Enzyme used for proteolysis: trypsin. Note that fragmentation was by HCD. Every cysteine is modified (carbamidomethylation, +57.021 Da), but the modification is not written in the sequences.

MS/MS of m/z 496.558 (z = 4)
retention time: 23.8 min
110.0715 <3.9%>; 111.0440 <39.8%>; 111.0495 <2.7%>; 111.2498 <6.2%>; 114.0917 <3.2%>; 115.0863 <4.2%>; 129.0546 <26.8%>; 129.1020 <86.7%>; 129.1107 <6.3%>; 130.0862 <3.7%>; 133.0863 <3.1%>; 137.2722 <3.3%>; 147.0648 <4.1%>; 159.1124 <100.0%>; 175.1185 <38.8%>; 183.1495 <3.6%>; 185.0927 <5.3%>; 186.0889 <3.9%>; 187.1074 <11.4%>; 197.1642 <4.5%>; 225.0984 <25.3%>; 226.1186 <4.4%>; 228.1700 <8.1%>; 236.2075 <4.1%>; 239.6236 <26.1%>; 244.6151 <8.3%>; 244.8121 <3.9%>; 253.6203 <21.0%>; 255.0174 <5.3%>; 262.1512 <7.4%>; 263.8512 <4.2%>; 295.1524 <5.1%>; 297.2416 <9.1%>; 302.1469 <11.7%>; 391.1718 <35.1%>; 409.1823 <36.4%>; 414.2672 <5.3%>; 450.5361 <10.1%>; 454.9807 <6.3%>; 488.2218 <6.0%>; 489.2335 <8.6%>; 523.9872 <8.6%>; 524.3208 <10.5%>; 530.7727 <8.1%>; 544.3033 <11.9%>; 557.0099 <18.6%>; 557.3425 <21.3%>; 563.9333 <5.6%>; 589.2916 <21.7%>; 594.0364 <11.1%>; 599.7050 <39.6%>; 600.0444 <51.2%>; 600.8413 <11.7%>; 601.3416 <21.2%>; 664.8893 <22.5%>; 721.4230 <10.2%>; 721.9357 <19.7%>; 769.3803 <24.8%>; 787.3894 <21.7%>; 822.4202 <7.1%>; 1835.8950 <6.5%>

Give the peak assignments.
* 175.1185 = y1+ +R
* 489.2335 = y4+ +AQD
* 544.3033 = y9++
* 600.8413 = y10++ +L
* 664.8893 = y11++ +K
* 721.4230 = y12++ +I
* 523.9872 = y13+++ +K
* 557.0099 = y14+++ +V
* 599.7050 = y15+++ +K
* 187.1074 = b2+ +SV
* 414.2672 = b4+ +KV
* 159.1124 = a2+
* 524.3208 = y13+++ M+1
* 557.3425 = y14+++ M+1
* 600.0444 = y15+++ M+1

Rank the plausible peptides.
SVKVKIKLGRKEKAQDR
Estimated probability: 0.99
Not ruled out: n/a